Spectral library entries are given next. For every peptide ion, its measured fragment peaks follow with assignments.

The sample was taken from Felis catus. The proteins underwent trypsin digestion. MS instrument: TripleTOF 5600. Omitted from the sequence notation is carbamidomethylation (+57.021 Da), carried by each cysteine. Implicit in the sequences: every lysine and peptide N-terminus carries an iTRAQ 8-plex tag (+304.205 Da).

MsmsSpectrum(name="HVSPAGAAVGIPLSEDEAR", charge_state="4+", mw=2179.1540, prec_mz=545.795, masses=np.array([110.071,323.224,175.119,706.305,819.398,163.101,916.433,498.279,924.527,219.194,532.337,375.199,803.463,246.155,145.105,183.156,141.098,223.203,451.311,418.292,475.303,484.276,209.137,158.080,159.093,376.250,659.395,364.256,159.110,239.121,688.375,617.335,143.099,158.091,160.088,706.272,362.235,183.145,288.160,305.207,201.180,448.778,162.096,645.411,419.271,203.181,305.217,136.075,136.092,368.193,157.095,547.796,139.087,916.502,420.242,167.092,205.194,221.199,489.290,902.461,815.499,1493.742,484.799,357.175,442.279,499.263,801.418,1287.601,490.223,304.160,318.143,524.234,732.411,393.243,881.431,609.357,690.368,780.442,521.279,836.428,670.385,695.399,531.261,621.301,740.333,894.460,506.337,599.327,600.252,601.262,613.213,829.434,977.517,982.574,996.546,1062.573,1175.572,1166.519,1313.766,1355.728]), heights=np.array([100,65,56,52,46,36,36,34,32,29,29,28,27,27,25,25,25,25,25,24,23,23,23,23,23,23,22,21,21,21,21,20,20,20,20,20,19,19,18,18,18,18,16,16,16,16,16,16,16,16,15,14,14,14,14,14,14,14,14,12,12,12,12,12,12,12,12,12,11,11,11,11,11,10,10,10,10,10,9,9,9,9,9,9,9,9,9,9,9,9,9,9,9,9,9,9,7,5,5,5]), ann=["immonium H","","y1","y6","y7","","y8","b8++","b7","","","y3","","y2","","","","","","","","","","","","","","","","","","","","y1-NH3","","","","","","","","","","","","","","","","int PAGAA","","","","","","","","","","","","","","","b1","","","","y4","","","","","","","","","","","","","","","","","","","","","y5-H2O","","","","","","","","","",""])
Confidence in the match: firm

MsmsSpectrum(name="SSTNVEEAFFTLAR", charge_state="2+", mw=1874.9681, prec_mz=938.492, masses=np.array([319.172,1370.822,929.486,1083.541,1370.794,420.233,1484.742,825.471,201.184,175.119,392.246,145.105,680.324,1484.771,1195.586,1370.764,374.236,954.512,1484.800,694.371,922.478,1397.691,1439.643,219.193,1296.670,505.320,680.299,1195.553,406.256,205.187,694.349,203.183,1370.861,1397.716,1484.715,505.337,1397.747,1071.489,1122.539,1122.570,1439.674,388.241,1310.569,954.473,793.417,1083.582,1296.640,1051.529,305.210,1469.873,436.244,487.323,837.475,1182.581,920.556,1269.613,1858.048,916.488,920.477,917.457,1484.667,479.265,143.107,804.363,147.107,460.290,531.242,520.313,691.301,139.085,793.440,362.227,928.966,976.546,221.198,607.362,827.401,1182.642,1370.878,418.289,1279.642,141.094,143.098,1182.620,519.294,958.405,392.225,1071.544,487.300,754.434,765.459,1051.565,1439.705,1466.719,667.354,1083.611,580.307,667.384,1051.482,149.114]), heights=np.array([100,59,59,59,58,54,51,51,51,50,49,44,44,44,43,39,38,38,34,33,33,33,33,32,32,30,28,27,27,27,27,26,26,26,26,26,26,25,24,24,24,24,24,23,23,22,22,22,21,21,20,20,20,20,20,20,20,19,19,19,19,18,18,18,18,18,18,18,18,17,17,17,17,17,17,16,16,16,16,16,16,16,16,15,15,15,15,15,14,14,14,14,14,14,14,14,14,14,14,14]), ann=["","","p-H2O++","y9","","","y13","y7","","y1","b1","","","","","","","y8","","b4","b6","","","","y11","","","","","","","","","y12","","","","","","b8","","","","","","","","b7","","","","","","","","b9","","","","","","","","","","y4","","","","","b5","","","","","y5","","","","","y11-NH3","","","y10","","","","","","y6","","","","y13-H2O","","","","","",""])
Confidence in the match: firm

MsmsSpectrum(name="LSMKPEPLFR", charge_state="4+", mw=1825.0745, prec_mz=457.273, masses=np.array([532.327,305.208,532.312,175.120,487.317,199.109,305.161,418.298,758.409,201.183,505.332,418.282,515.297,203.187,305.221,661.363,758.429,183.150,141.093,211.142,205.189,145.106,643.358,227.102,322.189,143.109,390.297,219.195,477.326,233.167,157.099,487.296,110.074,158.094,149.117,139.087,388.280,143.101,163.106,147.110,1068.676,435.279,104.054,419.244,653.401,227.114,261.165,487.334,255.143,532.355,159.107,304.214,653.378,758.456,170.095,358.212,435.251,188.152,136.080,143.080,190.100,191.085,211.153,505.311,618.345,636.365,651.388,633.372,221.188,680.381,223.198,304.241,486.308,169.108,130.073,183.112,440.274,505.357,321.220,547.330,347.251,473.257,565.265,741.387,305.190,451.308,764.468,437.235,451.330,452.320,661.406,758.386,489.328,592.332,323.233,359.233,434.285,441.268,819.492,886.515]), heights=np.array([100,64,47,39,36,35,33,33,33,31,27,26,26,22,22,21,21,20,19,19,19,18,18,18,18,17,16,15,15,14,14,14,14,14,13,12,12,12,12,11,11,10,10,10,10,10,10,10,9,9,9,9,9,9,8,8,7,7,7,7,7,7,7,7,7,7,7,7,7,7,7,7,7,6,6,6,6,6,6,6,6,6,6,6,6,6,6,5,5,5,5,5,4,4,4,4,4,4,4,4]), ann=["y4","","","y1","b2-H2O","","y2-NH3","b1","","","b2","","y4-NH3","","","y5","y6","","","","","","y5-H2O","","y2","","","","","","","","","y1-NH3","","","","","","","b4","y3","immonium M","","","","","","","","","","","","","int PLF","","","","","","","","","","b3","int SMK","int SMK-H2O","","","","","","","","","","","","","","","","y6-NH3","","","","","","","int MKP","","","","","","","","",""])
Confidence in the match: firm